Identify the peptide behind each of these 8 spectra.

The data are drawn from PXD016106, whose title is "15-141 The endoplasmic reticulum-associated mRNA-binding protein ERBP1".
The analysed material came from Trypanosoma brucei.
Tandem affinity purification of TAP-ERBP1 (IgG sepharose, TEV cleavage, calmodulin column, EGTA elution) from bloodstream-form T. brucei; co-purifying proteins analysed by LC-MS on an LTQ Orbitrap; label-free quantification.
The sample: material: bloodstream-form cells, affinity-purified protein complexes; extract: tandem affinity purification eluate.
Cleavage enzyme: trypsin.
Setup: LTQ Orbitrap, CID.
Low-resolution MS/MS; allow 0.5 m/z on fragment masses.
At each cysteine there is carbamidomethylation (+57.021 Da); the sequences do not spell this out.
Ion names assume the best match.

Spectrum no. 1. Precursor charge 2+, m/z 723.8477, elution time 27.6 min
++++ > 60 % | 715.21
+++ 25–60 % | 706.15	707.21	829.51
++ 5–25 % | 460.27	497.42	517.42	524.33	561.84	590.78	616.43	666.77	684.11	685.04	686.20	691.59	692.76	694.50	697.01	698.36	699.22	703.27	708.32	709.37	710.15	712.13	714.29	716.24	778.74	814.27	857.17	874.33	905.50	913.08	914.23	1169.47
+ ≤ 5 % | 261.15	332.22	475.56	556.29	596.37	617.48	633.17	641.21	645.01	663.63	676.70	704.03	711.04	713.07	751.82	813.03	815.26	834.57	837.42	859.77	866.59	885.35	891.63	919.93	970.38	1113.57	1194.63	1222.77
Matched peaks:
  261.15 y2 +NK
  332.22 y3 +A
  460.27 y4 +Q
  517.42 y5 +G
  616.43 y6 +V
  874.33 y8 +EE
  561.84 y10++ +TM[Oxidation]
  556.29 b5-NH3
  684.11 b6-H2O
  814.27 b7-NH3
  970.38 b9-NH3
  1169.47 b11-NH3
  715.21 precursor-H2O++
  617.48 y6 M+1
  685.04 b6-H2O M+1
  815.26 b7-NH3 M+1
Proposed peptides:
* QPVTM[Oxidation]EEVGQANK	99%

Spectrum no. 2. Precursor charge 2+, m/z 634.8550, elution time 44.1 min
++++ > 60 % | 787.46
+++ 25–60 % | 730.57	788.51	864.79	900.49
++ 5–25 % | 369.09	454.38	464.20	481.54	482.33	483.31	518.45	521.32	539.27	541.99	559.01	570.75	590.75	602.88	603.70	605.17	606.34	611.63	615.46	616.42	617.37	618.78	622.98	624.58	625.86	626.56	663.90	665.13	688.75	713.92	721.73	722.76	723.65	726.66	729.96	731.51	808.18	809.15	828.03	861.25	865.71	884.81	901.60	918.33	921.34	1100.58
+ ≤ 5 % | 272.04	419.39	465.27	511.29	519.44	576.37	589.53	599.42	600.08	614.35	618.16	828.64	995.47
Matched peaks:
  272.04 y2 +PR
  730.57 y6
  787.46 y7 +G
  900.49 y8 +L
  1100.58 y10 +SL
  599.42 y11++ +P
  482.33 b5
  539.27 b6 +G
  615.46 y5-H2O
  464.20 b5-H2O
  521.32 b6-H2O
  454.38 a5
  625.86 precursor-H2O++
  465.27 b5-H2O M+1
  483.31 b5 M+1
  731.51 y6 M+1
  788.51 y7 M+1
  901.60 y8 M+1
Proposed peptides:
* APSLLGPTM[Oxidation]LPR	99%

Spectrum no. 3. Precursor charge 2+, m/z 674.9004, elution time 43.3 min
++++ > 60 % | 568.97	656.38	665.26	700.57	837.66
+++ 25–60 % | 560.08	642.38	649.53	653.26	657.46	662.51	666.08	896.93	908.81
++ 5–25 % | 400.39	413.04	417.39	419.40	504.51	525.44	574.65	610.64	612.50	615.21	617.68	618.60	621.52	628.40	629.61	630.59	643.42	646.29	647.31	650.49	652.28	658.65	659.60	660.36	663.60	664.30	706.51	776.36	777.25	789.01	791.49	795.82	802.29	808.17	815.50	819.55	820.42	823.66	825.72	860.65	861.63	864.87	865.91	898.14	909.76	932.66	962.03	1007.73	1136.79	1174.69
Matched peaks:
  417.39 y3 +LER
  700.57 y6 +GLL
  837.66 y7 +H
  419.40 y7++
  908.81 y8 +A
  1007.73 y9 +V
  504.51 y9++
  1136.79 y10 +E
  568.97 y10++
  618.60 y11++ +V
  649.53 b6
  706.51 b7 +G
  819.55 b8 +L
  932.66 b9 +L
  400.39 y3-NH3
  650.49 b6 M+1
  820.42 b8 M+1
  909.76 y8 M+1
Proposed peptides:
* LVEVAHGLLLER	99%

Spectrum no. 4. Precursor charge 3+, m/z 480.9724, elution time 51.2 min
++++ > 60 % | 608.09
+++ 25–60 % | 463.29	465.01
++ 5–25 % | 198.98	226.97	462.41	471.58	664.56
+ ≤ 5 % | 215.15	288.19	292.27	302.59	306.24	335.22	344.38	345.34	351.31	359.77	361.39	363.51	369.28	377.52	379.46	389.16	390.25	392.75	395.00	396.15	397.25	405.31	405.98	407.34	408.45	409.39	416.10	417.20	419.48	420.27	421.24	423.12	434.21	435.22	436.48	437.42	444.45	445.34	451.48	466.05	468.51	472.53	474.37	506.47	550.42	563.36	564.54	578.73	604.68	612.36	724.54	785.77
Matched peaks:
  416.10 y7++
  465.01 y8++ +V
  550.42 y10++ +IG
  608.09 y11++ +D
  664.56 y12++ +I
  306.24 b6++
Proposed peptides:
* LIDIGVILTEKVK	99%

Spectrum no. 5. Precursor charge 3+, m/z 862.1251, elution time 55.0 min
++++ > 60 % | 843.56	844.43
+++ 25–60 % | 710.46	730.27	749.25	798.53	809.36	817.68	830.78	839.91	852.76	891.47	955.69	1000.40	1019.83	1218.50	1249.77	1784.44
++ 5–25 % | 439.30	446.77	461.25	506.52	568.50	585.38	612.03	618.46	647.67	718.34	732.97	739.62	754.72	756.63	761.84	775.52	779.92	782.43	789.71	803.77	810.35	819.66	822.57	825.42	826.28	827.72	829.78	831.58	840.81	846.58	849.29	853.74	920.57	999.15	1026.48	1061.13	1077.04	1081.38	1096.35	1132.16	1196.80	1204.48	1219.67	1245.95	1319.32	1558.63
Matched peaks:
  585.38 y4
  955.69 y8
  1026.48 y9 +A
  718.34 y13++
  775.52 y14++ +D
  839.91 y15++ +E
  710.46 b7
  809.36 b8 +V
  1249.77 b12
  730.27 b14++ +PI
  779.92 b15++ +V
  1000.40 b20++
  439.30 y3-H2O
  810.35 b8 M+1
Proposed peptides:
* LIGPSIEVPEDVPIVAGAEIQYM[Oxidation]K	90%

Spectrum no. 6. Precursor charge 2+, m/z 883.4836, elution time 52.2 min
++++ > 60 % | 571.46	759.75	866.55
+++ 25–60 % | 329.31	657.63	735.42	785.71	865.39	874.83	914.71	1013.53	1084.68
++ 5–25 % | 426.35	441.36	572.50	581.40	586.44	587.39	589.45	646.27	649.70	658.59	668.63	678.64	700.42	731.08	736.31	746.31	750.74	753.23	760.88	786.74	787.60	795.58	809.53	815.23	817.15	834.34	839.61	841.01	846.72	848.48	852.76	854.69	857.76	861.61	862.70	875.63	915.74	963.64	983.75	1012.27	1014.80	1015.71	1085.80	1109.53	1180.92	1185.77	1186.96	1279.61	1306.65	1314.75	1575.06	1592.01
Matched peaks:
  586.44 y5
  785.71 y7 +KA
  914.71 y8 +E
  1013.53 y9 +V
  1084.68 y10 +A
  1185.77 y11 +T
  759.75 y14++ +GFQ
  581.40 b5
  753.23 b7 +TA
  1109.53 b10 +VEK
  1279.61 b12 +AV
  1592.01 b15 +QAI
  735.42 b7-H2O
  963.64 b9-H2O
  1575.06 b15-NH3
  657.63 y6 or y12++
  731.08 y13++ or b14-H2O++
  874.83 precursor-H2O++
  786.74 y7 M+1
  915.74 y8 M+1
  1085.80 y10 M+1
Proposed peptides:
* TFGFQTAVEKAVQAIR	99%

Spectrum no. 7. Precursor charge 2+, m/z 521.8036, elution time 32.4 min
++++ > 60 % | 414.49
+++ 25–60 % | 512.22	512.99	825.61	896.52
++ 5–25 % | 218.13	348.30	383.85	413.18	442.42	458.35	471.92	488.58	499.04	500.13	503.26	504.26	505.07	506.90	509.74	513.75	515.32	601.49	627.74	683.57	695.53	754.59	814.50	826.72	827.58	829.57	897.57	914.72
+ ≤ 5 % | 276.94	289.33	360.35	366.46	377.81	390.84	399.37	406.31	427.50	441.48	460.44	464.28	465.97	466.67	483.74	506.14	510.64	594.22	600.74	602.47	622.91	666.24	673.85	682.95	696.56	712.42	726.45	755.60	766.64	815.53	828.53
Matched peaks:
  289.33 y3 +AAK
  360.35 y4 +A
  601.49 y7 +GAL
  829.57 y9 +LD
  442.42 b4
  683.57 b7 +GAL
  754.59 b8 +A
  825.61 b9 +A
  896.52 b10 +A
  602.47 y7 M+1
  755.60 b8 M+1
  826.72 b9 M+1
  897.57 b10 M+1
Proposed peptides:
* GRLDGALAAAK	99%

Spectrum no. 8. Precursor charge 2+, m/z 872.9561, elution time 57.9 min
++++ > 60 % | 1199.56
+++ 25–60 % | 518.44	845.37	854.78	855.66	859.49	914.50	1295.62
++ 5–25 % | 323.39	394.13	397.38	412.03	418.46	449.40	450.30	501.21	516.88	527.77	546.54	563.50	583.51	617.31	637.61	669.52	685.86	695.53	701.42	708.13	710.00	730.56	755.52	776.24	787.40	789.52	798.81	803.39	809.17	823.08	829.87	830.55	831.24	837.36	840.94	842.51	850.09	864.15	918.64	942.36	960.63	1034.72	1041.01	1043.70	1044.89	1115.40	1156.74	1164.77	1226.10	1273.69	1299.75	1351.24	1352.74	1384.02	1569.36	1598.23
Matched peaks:
  563.50 y5
  789.52 y7 +LI
  918.64 y8 +E
  1199.56 y11 +PAL
  1295.62 b12
  1352.74 b13 +G
  1164.77 b11-H2O
  864.15 precursor-H2O++
Proposed peptides:
* SDELTPALELIIGAM[Oxidation]R	90%